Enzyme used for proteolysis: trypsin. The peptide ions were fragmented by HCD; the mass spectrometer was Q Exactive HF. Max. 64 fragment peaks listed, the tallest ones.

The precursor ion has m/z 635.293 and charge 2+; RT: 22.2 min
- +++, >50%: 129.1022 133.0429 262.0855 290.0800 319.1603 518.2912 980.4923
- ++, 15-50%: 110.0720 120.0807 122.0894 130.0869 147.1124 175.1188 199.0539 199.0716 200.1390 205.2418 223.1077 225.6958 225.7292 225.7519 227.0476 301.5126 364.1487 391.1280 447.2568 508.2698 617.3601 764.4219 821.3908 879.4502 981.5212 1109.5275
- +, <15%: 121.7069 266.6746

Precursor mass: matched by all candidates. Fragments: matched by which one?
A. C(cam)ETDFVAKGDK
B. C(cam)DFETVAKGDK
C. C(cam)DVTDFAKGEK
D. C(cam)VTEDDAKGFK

Result: A, C(cam)ETDFVAKGDK. Match counts for b and y ions: 10 for A, 6 for B, 2 for C and 2 for D.

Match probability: 0.99
Fragment assignments: 262.0855 a(2); 980.4923 y(9); 518.2912 y(5); 129.1022 y(1)-H2O; 133.0429 a(1); 319.1603 y(3); 290.0800 b(2); 447.2568 y(4); 617.3601 y(6); 879.4502 y(8); 764.4219 y(7); 120.0807 imm. F; 147.1124 y(1); 364.1487 int(TDF); 391.1280 b(3); 200.1390 int(AK); 130.0869 y(1)-NH3